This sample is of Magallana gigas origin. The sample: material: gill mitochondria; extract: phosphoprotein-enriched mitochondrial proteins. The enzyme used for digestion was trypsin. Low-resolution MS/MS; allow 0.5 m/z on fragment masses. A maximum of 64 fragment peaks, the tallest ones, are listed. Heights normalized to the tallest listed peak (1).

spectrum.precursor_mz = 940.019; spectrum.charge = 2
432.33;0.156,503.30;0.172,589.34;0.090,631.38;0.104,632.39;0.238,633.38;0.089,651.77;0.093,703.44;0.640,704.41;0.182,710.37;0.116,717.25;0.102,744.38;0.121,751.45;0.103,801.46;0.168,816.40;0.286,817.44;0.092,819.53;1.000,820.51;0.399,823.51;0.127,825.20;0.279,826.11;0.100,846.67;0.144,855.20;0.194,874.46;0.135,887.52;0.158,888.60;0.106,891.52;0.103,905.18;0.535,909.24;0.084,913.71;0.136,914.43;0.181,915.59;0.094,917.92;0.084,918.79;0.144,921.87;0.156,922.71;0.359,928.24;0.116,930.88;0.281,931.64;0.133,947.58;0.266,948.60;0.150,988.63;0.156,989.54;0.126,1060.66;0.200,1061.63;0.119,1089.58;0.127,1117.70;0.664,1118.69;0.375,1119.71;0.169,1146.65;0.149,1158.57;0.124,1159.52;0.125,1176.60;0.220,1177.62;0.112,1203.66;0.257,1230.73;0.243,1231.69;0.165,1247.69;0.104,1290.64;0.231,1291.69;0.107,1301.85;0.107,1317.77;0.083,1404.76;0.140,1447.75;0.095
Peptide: TEFAEALGLKPTSIFVR
Match probability: 99%
Alternatives: n/a
Modifications: none
Theoretical neutral mass: 1878.0251 Da
Share of listed intensity explained: 39%
Bond coverage: 8 of 16
Observed mass: 1878.023 Da
What each peak is: 631.38 -> b6-18; 744.38 -> b7-18; 751.45 -> y14(2+); 801.46 -> y7-18 or b8-18; 819.53 -> y7; 820.51 -> y7 isotope; 825.20 -> y15(2+); 914.43 -> b9-18; 915.59 -> b9-18 isotope; 947.58 -> y8; 948.60 -> y8 isotope; 1060.66 -> y9; 1061.63 -> y9 isotope; 1117.70 -> y10; 1118.69 -> y10 isotope; 1230.73 -> y11; 1231.69 -> y11 isotope; 1301.85 -> y12; 1317.77 -> a13